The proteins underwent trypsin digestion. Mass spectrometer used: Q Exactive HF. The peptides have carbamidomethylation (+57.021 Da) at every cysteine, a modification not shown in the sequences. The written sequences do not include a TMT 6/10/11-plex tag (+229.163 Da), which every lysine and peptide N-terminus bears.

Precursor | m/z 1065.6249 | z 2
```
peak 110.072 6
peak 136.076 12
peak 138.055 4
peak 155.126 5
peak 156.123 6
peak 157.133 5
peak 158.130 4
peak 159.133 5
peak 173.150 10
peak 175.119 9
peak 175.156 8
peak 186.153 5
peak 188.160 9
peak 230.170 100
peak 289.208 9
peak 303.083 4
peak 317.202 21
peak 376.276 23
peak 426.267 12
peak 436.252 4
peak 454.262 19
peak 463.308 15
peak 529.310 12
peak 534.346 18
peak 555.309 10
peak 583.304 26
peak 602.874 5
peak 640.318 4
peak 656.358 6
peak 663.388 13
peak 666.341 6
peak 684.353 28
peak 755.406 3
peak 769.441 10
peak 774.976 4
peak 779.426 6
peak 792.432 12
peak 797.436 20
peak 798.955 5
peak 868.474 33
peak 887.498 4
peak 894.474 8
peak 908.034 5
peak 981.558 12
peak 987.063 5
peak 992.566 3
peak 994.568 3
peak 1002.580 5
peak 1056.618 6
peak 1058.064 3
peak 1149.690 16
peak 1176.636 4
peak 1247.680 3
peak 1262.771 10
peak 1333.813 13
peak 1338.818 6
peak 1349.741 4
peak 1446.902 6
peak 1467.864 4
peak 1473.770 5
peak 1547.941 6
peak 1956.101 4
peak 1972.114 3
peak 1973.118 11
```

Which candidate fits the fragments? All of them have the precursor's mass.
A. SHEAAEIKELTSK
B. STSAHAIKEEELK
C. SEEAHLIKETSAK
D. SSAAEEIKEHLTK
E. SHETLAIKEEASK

E, that is, SHETLAIKEEASK. b and y ions that find a matching peak: 6 for A, 2 for B, 4 for C, 2 for D and 20 for E.

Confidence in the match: near certain, 99%
Peak assignments:
imm. H 110.072
intact tag 230.170
a1 289.208
b1 317.202
y1 376.276
a2 426.267
b2-H2O 436.252
b2 454.262
y2 463.308
y3 534.346
a3 555.309
b3 583.304
a4 656.358
y4 663.388
b4-H2O 666.341
b4 684.353
a5 769.441
b5-H2O 779.426
y5 792.432
b5 797.436
b10(2+) 798.955
b6 868.474
b7 981.558
prec-H2O(2+) 1056.618
y6 1149.690
y7 1262.771
y8 1333.813
b8 1338.818
y9 1446.902
b9 1467.864
y10 1547.941